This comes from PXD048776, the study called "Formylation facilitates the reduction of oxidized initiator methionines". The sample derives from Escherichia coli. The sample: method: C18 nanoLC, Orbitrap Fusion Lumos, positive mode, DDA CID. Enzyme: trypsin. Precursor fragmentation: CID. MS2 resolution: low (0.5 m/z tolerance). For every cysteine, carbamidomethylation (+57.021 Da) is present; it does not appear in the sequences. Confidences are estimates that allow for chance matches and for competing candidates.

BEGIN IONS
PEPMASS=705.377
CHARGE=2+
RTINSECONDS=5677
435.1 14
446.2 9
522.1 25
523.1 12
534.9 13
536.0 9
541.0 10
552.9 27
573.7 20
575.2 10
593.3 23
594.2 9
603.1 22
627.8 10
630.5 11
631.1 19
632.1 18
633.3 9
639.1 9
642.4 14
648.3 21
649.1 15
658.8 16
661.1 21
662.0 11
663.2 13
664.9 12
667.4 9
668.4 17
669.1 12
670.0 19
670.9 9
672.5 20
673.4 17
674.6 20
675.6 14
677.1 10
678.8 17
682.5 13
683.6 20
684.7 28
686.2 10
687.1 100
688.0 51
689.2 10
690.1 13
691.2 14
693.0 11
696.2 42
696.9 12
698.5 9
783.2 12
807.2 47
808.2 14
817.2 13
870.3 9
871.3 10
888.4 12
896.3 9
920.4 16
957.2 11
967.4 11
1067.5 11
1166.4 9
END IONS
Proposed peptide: VGADFITLASM(+15.99)LR - almost certain
PTMs: oxidation on M11 | Formula: C62H104N16O19S | Matched intensity: 27% | Bonds covered: 6 of 12 | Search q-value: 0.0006 | Protein match: L-fucose isomerase (fucI, Q8X6R5) | Specificity: one end was not made by the enzyme
Marked peaks: y3 = 435.1, y4 = 522.1, y4 M+1 = 523.1, y5-H2O or a6 = 575.2, y5 = 593.3, y5 M+1 = 594.2, b6 = 603.1, b7-H2O = 686.2, precursor-H2O++ = 696.2, y7 = 807.2, y7 M+1 = 808.2, b8 = 817.2, b9-H2O = 870.3, b9 = 888.4, y8 = 920.4, y9 = 1067.5